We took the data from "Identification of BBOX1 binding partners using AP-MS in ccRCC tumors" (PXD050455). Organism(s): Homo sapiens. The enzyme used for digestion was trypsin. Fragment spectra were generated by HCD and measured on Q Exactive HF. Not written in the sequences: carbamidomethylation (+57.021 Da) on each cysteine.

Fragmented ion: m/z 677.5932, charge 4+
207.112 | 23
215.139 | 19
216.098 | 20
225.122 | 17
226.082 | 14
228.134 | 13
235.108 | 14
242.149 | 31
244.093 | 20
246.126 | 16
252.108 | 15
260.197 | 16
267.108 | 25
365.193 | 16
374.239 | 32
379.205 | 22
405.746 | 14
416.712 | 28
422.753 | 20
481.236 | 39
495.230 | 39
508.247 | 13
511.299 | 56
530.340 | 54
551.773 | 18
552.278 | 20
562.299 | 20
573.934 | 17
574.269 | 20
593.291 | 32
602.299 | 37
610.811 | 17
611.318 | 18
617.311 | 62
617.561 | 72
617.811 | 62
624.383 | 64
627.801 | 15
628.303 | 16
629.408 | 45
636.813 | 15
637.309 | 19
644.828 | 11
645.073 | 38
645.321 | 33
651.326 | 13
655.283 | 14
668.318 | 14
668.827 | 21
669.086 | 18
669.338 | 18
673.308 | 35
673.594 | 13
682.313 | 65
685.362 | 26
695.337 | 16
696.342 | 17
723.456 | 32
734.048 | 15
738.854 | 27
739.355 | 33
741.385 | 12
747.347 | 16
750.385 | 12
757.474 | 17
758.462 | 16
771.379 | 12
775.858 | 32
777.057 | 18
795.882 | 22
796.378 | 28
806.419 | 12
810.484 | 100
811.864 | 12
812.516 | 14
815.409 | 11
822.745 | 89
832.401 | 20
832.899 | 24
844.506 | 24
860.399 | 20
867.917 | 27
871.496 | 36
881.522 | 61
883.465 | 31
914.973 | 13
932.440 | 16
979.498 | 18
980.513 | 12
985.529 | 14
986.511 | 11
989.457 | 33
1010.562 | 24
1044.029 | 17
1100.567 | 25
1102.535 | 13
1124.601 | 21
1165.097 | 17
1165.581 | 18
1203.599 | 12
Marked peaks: 530.34 -> y_4, 629.41 -> y_5, 757.47 -> y_6, 844.51 -> y_7, 422.75 -> y_7^2+, 914.97 -> y_16^2+, 979.50 -> y_17^2+, 1044.03 -> y_18^2+, 696.34 -> y_18^3+, 1100.57 -> y_19^2+, 734.05 -> y_19^3+, 1165.10 -> y_20^2+, 777.06 -> y_20^3+, 822.75 -> y_21^3+, 617.31 -> y_21^4+, 242.15 -> b_2, 379.21 -> b_3, 508.25 -> b_4, 750.39 -> b_6, 775.86 -> b_13^2+, 832.40 -> b_14^2+, 867.92 -> b_15^2+, 932.44 -> b_16^2+, 806.42 -> y_14-NH3^2+, 225.12 -> b_2-NH3, 617.56 -> y_21^4+ M+1, 617.81 -> y_21^4+ M+2, 832.90 -> b_14^2+ M+1
Suggested sequence: LQHELEEAEERADIAESQVNKLR 50%; alternatively IQHELEEAEERADIAESQVNKLR 50%
Mass alone cannot separate the I and L versions.